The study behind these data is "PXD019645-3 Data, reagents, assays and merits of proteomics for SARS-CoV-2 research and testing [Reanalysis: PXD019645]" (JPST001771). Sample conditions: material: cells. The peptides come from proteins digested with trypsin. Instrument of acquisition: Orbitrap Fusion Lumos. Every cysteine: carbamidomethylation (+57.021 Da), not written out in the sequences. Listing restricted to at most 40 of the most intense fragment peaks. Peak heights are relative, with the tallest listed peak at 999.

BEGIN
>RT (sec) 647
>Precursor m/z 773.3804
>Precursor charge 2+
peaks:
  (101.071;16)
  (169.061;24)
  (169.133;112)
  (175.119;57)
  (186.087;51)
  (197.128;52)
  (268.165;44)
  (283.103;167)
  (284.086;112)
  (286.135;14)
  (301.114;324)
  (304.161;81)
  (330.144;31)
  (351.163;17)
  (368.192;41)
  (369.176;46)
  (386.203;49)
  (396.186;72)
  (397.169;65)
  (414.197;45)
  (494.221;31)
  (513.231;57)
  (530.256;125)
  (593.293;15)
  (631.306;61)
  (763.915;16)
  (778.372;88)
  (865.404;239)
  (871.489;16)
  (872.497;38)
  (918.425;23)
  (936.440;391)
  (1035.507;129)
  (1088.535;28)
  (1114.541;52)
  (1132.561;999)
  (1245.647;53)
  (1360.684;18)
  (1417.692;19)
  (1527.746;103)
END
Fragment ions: y1 175.119; y2 304.161; y4 530.256; y5 631.306; y6 778.372; y7 865.404; y8 936.440; y9 1035.507; y10 1132.561; y11 1245.647; y12 1360.684; y13 1417.692; b2 186.087; b3 301.114; b4 414.197; y4-NH3 513.231; y8-H2O 918.425; y10-H2O 1114.541; b2-NH3 169.061; b3-H2O 283.103; b3-NH3 284.086; b4-H2O 396.186; b4-NH3 397.169; b5-NH3 494.221; b6-NH3 593.293; a1 101.071; a4 386.203; internal-PV-CO 169.133; internal-PV 197.128; internal-PVA 268.165
Call: QGDLPVASFTPEER
Chance of being right: 0.99
Close rivals: nothing close
Calculated monoisotopic mass: 1544.7471 Da | Precursor error: -0.5 ppm | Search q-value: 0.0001